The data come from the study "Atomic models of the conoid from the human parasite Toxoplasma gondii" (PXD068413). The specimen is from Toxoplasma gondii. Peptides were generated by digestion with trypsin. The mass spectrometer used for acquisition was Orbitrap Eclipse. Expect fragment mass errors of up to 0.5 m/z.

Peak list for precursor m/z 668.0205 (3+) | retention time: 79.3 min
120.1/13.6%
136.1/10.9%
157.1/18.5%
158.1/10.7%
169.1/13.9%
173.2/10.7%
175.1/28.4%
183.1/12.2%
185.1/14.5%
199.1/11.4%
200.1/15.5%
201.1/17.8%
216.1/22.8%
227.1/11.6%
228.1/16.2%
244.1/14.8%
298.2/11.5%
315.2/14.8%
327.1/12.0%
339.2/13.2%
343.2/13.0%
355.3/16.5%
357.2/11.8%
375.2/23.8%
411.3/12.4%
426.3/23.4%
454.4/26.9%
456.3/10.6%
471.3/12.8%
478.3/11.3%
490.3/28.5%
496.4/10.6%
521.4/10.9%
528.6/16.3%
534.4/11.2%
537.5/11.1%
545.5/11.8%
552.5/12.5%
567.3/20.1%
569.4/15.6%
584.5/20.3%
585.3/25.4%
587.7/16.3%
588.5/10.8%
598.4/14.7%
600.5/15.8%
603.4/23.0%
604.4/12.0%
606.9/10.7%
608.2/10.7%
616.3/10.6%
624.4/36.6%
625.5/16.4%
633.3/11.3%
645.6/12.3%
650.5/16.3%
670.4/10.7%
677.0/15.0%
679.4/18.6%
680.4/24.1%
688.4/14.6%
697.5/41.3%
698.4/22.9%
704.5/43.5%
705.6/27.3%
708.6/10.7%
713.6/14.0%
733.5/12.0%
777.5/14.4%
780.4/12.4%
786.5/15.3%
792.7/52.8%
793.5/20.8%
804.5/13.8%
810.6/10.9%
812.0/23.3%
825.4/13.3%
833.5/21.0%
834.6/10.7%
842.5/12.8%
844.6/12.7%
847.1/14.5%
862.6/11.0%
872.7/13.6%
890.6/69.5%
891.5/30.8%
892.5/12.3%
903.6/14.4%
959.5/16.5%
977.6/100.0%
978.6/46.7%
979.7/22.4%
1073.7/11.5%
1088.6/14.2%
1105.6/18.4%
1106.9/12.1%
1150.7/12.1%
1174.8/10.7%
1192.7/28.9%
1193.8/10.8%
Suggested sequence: QDAGVLLLSQSGETLDTVR [0.99]
Modifications: none
Molecular formula: C84H144N24O32
Precursor mass error: +0.9 ppm
Explained intensity: 40%
Matched peaks: y9 (977.6), y8 (890.6), y9 isotope (978.6), y6 (704.5), b7 (697.5), y8 isotope (891.5), y11 (1192.7), y4 (490.3), y1 (175.1), b7-NH3 (680.4), y3 (375.2), y5 (603.4), b7 isotope (698.4), y7 (833.5), b6 (584.5), b7-H2O (679.4), y10 (1105.6), b4-NH3 (355.3), b3 (315.2), b2 (244.1), b5 (471.3), y16(2+) (844.6), y5 isotope (604.4), b2-NH3 (227.1), b3-NH3 (298.2), b8 (810.6), y11 isotope (1193.8), y7 isotope (834.6)